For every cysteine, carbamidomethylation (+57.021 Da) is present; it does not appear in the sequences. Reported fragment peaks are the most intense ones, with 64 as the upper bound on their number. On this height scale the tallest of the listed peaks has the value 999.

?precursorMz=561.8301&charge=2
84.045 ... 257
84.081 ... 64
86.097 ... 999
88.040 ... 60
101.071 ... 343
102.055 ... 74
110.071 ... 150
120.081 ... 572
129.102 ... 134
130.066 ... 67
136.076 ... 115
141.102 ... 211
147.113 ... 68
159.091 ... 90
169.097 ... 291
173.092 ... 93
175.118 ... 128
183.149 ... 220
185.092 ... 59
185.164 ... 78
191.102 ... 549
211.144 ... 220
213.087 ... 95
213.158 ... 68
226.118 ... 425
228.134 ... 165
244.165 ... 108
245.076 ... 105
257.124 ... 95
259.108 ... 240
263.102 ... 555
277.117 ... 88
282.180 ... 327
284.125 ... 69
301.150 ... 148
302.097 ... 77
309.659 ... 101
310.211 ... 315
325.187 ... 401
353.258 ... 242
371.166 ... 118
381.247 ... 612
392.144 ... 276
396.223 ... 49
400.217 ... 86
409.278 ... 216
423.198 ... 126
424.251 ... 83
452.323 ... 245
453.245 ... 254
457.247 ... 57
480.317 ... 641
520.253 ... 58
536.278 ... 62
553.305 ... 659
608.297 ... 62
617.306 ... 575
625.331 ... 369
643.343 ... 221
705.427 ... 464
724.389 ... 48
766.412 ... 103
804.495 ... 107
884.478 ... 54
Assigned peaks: 191.102 y2+ +TA, 643.343 y6+, 169.097 b2+ +AP, 282.180 b3+ +I, 381.247 b4+ +V, 480.317 b5+ +V, 705.427 b7+ +PQ, 804.495 b8+ +V, 173.092 y2-H2O+, 301.150 y3-H2O+, 400.217 y4-H2O+, 625.331 y6-H2O+, 141.102 a2+, 452.323 a5+, 183.149 internal-PI-CO, 185.164 internal-IV-CO, 211.144 internal-PI, 213.158 internal-IV, 226.118 internal-PQ, 228.134 internal-QV, 310.211 internal-PIV, 325.187 internal-VPQ, 409.278 internal-PIVV, 424.251 internal-VVPQ, 453.245 internal-PQVQ, 84.045 immonium Q-NH3, 86.097 immonium L/I, 101.071 immonium Q
Top candidate: APIVVPQVQTA, confident, 99%
Mods: none
Monoisotopic mass: 1121.6445 Da
Precursor error: +1.1 ppm
Explained intensity: 60%
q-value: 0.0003
Organism: Sordaria macrospora
Cleavage: one end was not made by the enzyme
Residues whose order the peaks leave open: A1-P2, P6-Q7, T10-A11

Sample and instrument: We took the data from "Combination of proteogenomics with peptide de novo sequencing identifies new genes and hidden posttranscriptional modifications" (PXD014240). In terms of species, the sample is from Sordaria macrospora. The sample: strain: R19027 (wild type); genotype: wild type; genome: PRJNA391581; material: mycelium; time: 7 days; medium: BMM liquid medium; method: trypsin digestion, pH 8. The peptides come from proteins digested with trypsin.